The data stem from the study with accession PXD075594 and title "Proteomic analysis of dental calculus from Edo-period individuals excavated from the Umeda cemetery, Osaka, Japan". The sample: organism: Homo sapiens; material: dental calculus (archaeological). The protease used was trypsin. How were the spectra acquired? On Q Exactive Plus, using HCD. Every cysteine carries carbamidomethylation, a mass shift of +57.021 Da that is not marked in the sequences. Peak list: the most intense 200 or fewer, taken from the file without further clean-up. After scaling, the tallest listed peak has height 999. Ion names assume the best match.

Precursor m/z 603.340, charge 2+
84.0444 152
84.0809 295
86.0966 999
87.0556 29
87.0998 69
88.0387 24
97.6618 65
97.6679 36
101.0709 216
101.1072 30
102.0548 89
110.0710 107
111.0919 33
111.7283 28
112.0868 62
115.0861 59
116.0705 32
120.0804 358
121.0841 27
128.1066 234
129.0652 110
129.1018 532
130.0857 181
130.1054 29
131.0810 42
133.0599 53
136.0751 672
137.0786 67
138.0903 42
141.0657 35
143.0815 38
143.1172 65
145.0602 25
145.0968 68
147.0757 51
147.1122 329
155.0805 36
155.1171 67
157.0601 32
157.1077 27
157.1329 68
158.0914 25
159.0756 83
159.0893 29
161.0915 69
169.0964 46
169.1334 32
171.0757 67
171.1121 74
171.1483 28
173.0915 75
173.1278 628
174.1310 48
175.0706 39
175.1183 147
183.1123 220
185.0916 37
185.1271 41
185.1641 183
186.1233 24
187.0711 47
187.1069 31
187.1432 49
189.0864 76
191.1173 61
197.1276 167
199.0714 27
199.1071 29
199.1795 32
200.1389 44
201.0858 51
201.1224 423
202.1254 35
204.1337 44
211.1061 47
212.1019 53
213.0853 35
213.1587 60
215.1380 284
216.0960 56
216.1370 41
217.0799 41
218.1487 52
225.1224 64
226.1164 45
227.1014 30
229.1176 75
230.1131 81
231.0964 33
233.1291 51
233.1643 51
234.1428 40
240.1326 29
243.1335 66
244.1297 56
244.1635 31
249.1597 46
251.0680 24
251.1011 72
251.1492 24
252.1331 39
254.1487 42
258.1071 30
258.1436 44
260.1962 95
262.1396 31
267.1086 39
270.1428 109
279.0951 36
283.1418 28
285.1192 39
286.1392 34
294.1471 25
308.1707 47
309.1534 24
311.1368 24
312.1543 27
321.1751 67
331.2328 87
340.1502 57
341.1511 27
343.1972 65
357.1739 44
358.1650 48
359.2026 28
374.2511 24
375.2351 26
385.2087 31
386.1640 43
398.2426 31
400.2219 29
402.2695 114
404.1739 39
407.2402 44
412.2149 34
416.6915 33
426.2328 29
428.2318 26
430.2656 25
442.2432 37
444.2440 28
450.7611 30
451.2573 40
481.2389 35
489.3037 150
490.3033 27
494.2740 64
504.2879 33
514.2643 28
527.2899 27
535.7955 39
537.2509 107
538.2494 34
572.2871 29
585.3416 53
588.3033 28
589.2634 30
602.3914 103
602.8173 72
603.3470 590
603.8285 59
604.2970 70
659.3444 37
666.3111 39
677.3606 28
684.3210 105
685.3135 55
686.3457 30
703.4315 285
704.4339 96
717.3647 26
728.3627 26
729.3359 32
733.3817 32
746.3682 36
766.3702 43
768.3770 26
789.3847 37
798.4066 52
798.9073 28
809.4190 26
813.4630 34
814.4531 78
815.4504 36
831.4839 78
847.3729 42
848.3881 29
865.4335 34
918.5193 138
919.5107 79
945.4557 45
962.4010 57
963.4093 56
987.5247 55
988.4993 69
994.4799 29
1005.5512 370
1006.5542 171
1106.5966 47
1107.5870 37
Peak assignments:
  147.1122 y1
  260.1962 y2
  331.2328 y3
  402.2695 y4
  489.3037 y5
  703.4315 y7
  831.4839 y8
  918.5193 y9
  1005.5512 y10
  1106.5966 y11
  201.1224 b2
  129.1018 y1-H2O
  130.0857 y1-NH3
  407.2402 y8-H2O^2
  450.7611 y9-H2O^2
  494.2740 y10-H2O^2
  183.1123 b2-H2O
  270.1428 b3-H2O
  357.1739 b4-H2O
  173.1278 a2
  212.1019 int(SAA-H2O)
  230.1131 int(SAA)
  343.1972 int(QTL)
  404.1739 int(TSSQ)
  84.0444 immonium Q-NH3
  84.0809 immonium K-NH3
  86.0966 immonium L/I
  101.0709 immonium Q
  101.1072 immonium K
  87.0998 immonium L/I isotope
  130.1054 y1-H2O isotope
  174.1310 a2 isotope
  202.1254 b2 isotope
  490.3033 y5 isotope
  704.4339 y7 isotope
  1006.5542 y10 isotope
Candidate: VTSSQTLSAALK
Conf.: very strong, 99%
Alternatives: none found
Theoretical neutral mass: 1204.6663 Da | Matched intensity: 40% | Neutral mass: 1204.665 Da | Peptide ends: one end was not made by the enzyme